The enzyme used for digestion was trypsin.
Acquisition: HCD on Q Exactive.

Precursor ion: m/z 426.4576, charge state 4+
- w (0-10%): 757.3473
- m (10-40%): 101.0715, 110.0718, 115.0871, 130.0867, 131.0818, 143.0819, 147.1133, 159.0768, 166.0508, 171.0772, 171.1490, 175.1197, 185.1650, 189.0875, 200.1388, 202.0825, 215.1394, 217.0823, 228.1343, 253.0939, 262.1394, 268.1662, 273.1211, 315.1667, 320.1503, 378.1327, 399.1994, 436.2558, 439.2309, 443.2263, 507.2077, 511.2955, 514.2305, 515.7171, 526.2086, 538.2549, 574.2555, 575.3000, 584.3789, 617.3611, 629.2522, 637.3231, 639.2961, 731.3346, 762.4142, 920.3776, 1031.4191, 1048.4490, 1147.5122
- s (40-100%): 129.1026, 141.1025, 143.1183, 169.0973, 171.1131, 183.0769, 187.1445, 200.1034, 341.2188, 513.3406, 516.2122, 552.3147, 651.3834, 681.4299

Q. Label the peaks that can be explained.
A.
147.1133 → y1
262.1394 → y2
399.1994 → y3
200.1034 → y3(2+)
514.2305 → y4
629.2522 → y5
757.3473 → y6
920.3776 → y7
1048.4490 → y8
1147.5122 → y9
574.2555 → y9(2+)
731.3346 → y12(2+)
171.1131 → b2
443.2263 → b5
129.1026 → y1-H2O
130.0867 → y1-NH3
1031.4191 → y8-NH3
515.7171 → y8-H2O(2+)
516.2122 → y8-NH3(2+)
143.1183 → a2
273.1211 → internal ASN
315.1667 → internal SNI
341.2188 → internal IVQ
101.0715 → immonium Q
110.0718 → immonium H

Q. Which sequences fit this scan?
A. VAASNIVQM(+31.99)KDDHDK (probable, 90%)

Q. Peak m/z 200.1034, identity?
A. It is y3(2+) at m/z 200.1034: the last 3 residues (HDK), charge 2+.

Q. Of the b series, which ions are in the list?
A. b2 and b5.

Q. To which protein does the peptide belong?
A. Proteasome subunit beta type-2 (PSMB2, P49721), residues 20 to 34.